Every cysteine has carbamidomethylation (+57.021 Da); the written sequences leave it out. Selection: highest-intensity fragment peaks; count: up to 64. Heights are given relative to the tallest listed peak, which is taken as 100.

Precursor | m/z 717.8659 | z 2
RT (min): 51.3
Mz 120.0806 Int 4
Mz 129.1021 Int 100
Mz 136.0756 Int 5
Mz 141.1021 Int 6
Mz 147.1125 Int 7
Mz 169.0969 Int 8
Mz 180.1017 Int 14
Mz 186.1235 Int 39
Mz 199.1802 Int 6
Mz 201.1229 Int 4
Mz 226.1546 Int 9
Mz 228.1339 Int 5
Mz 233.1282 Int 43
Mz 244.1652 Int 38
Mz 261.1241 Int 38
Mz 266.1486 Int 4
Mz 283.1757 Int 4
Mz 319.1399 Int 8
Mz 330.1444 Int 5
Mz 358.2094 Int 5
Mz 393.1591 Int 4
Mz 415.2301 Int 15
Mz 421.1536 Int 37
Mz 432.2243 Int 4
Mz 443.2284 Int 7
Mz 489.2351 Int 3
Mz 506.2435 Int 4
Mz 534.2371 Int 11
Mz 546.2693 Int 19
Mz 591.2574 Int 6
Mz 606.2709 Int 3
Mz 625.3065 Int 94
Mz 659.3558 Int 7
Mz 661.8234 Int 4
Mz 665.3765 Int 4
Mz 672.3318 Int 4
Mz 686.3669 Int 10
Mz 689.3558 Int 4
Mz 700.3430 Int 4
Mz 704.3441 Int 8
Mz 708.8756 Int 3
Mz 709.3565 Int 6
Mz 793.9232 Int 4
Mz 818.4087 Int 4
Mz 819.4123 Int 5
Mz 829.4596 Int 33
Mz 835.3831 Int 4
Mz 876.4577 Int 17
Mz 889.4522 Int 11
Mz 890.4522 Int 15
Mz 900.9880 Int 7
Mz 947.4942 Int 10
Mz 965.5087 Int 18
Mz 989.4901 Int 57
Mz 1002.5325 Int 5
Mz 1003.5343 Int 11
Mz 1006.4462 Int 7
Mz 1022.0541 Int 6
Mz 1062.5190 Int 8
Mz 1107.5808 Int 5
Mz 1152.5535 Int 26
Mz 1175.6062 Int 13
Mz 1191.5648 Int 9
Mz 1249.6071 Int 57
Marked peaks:
129.10	y1-H2O
136.08	imm Y
147.11	y1
169.10	b2-NH3
186.12	b2
226.15	y2-H2O
233.13	internal-PY-CO
244.17	y2
261.12	internal-PY
266.15	b3-NH3
283.18	b3
358.21	y3
415.23	y4
421.15	internal-PYC
534.24	internal-PYCI
546.27	y5
591.26	internal-PYCIG
606.27	b5
625.31	y11++
659.36	y6
689.36	y12++
704.34	internal-PYCIGI
709.36	parent-NH3++
829.46	y8
889.45	b8
989.49	y9
1152.55	y10
1191.56	b11
1249.61	y11
Candidate: GKPYCIGIMGNPK [almost certain]
Theoretical neutral mass: 1433.7159 Da
Precursor error: +0.9 ppm
Intensity explained: 74%
Backbone bonds with an ion: 11 of 12
Neutral mass: 1433.717 Da
Order not fixed by the main ion series: I6-G7

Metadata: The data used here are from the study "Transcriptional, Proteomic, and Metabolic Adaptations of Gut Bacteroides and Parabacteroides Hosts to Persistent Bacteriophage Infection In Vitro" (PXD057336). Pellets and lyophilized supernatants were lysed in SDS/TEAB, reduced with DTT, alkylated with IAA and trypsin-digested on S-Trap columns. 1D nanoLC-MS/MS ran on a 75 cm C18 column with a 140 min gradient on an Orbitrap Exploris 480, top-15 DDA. For digestion, trypsin was used. Instrument = Orbitrap Exploris 480; fragmentation = HCD.